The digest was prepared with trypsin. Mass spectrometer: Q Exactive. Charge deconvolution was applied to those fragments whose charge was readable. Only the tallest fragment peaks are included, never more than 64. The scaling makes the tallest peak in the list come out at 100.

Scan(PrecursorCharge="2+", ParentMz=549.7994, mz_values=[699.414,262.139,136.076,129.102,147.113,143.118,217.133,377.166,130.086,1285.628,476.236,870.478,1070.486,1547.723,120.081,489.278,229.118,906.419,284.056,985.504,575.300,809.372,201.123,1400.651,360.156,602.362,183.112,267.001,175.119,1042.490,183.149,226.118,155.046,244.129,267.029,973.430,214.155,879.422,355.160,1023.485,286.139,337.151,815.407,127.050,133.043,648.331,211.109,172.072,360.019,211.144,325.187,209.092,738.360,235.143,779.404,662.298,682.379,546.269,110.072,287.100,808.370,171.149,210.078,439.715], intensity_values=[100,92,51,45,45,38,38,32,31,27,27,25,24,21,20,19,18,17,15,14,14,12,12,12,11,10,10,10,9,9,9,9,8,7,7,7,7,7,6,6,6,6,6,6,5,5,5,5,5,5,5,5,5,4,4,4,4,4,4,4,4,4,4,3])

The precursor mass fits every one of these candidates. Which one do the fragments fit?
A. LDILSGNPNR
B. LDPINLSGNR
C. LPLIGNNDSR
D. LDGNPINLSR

Best fit: D
b and y ion matches: 4 for A, 4 for B, 4 for C and 8 for D.

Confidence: almost certain
Identified fragments: y6 = 699.414, y8 = 870.478, y4 = 489.278, b2 = 229.118, y9 = 985.504, a2 = 201.123, y5 = 602.362, y1 = 175.119, b3 = 286.139, b2-H2O = 211.109, internal-NPI = 325.187, internal-DGN = 287.100